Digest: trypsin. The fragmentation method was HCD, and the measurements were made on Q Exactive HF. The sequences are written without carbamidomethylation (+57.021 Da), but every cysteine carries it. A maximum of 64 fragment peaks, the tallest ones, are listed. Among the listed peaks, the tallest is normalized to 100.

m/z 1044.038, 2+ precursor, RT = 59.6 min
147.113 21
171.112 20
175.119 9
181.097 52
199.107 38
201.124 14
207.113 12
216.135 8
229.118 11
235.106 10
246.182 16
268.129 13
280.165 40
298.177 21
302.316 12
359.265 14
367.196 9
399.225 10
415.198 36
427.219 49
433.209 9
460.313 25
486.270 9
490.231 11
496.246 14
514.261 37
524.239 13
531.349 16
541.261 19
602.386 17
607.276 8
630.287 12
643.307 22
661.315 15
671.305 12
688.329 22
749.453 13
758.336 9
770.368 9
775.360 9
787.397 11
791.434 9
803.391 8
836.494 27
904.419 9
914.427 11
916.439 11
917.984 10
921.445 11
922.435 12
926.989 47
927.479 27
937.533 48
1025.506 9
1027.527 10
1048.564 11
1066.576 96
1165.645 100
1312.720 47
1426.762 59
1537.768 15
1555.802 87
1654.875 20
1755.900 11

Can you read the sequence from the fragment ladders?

A precursor at m/z 1044.038 with charge 2+ means a neutral mass of 2086.061 Da.

y ions, from the C-terminus, starting at water plus a proton (19.018):
y1 147.113: +128.095 = K
y2 246.182: +99.069 = V
y3 359.265: +113.083 = L/I
y4 460.313: +101.048 = T
y5 531.349: +71.036 = A
y6 602.386: +71.037 = A
y7 749.453: +147.067 = F
y8 836.494: +87.041 = S
y9 937.533: +101.039 = T
y10 1066.576: +129.043 = E
y11 1165.645: +99.069 = V
y12 1312.720: +147.075 = F
y13 1426.762: +114.042 = N
y14 1555.802: +129.040 = E
y15 1654.875: +99.073 = V
Last y ion to whole peptide (MH+): 432.19 = an unresolved gap

From a start of one proton (1.007), the b ions read from the N-terminal end:
b2 235.106: +234.099 = possibly A + Y, or F + S, or H + P (order not shown)
b4 433.209: +198.103 = possibly P + T (order not shown)
b6 661.315: +228.106 = possibly D + L/I, or E + V, or M + P (order not shown)
b7 775.360: +114.045 = N
b8 922.435: +147.075 = F

Reading, N- to C-terminus: (234.099 Da)(198.103 Da)VENFVETSFAATLVK (unresolved stretches are given as masses). Each L may be isoleucine.

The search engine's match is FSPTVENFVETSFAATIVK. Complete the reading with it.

The gap of 234.099 is FS, calculated 234.100.
The gap of 198.103 is PT, calculated 198.100.
Its calculated mass is 2086.062 Da, and the precursor gives 2086.061.

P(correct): 99%
Ions assigned:
1165.65: y(11)
1066.58: y(10)
1555.80: y(14)
1426.76: y(13)
181.10: PT-H2O internal
427.22: PTVE internal
937.53: y(9)
926.99: y(17)++
1312.72: y(12)
280.17: PTV-H2O internal
199.11: PT internal
514.26: b(5)-H2O
415.20: b(4)-H2O
836.49: y(8)
460.31: y(4)
688.33: PTVENF internal
643.31: b(6)-H2O
147.11: y(1)
298.18: PTV internal
1654.88: y(15)
171.11: PT-CO internal
541.26: PTVEN internal
602.39: y(6)
531.35: y(5)
246.18: y(2)
661.32: b(6)
1537.77: y(14)-H2O
359.27: y(3)
201.12: TV internal
749.45: y(7)
922.44: b(8)
207.11: a(2)
490.23: VENF internal
1755.90: y(16)
1048.56: y(10)-H2O
229.12: VE internal
235.11: b(2)
917.98: y(17)-H2O++
775.36: b(7)
904.42: b(8)-H2O
433.21: b(4)
758.34: b(7)-NH3